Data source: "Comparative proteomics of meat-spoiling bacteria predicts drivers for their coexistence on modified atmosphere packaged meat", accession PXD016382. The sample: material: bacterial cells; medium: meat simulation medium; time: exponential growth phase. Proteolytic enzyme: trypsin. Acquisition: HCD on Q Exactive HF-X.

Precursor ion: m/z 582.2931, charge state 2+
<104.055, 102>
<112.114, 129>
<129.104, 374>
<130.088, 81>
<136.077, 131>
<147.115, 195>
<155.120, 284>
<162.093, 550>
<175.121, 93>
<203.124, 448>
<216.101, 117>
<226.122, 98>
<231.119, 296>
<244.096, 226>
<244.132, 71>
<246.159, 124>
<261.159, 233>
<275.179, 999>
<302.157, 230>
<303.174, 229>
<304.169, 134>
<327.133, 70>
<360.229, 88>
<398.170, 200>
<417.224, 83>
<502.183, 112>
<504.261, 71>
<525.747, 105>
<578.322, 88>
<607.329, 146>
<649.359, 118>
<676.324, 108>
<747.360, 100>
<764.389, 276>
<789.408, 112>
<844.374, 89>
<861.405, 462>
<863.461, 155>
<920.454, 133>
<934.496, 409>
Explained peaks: y(1) at 147.115 | y(2) at 261.159 | y(3) at 360.229 | y(6) at 747.360 | y(7) at 861.405 | b(2) at 303.174 | y(1)-H2O at 129.104 | y(1)-NH3 at 130.088 | y(2)-NH3 at 244.132 | y(7)-NH3 at 844.374 | a(1) at 112.114 | a(2) at 275.179 | int NEEE at 502.183 | Y immonium at 136.077
Candidates, best first:
1. [Delta:H(2)C(2)]-IYNEEEVNK (likely)
Precursor neutral mass: 1162.572 Da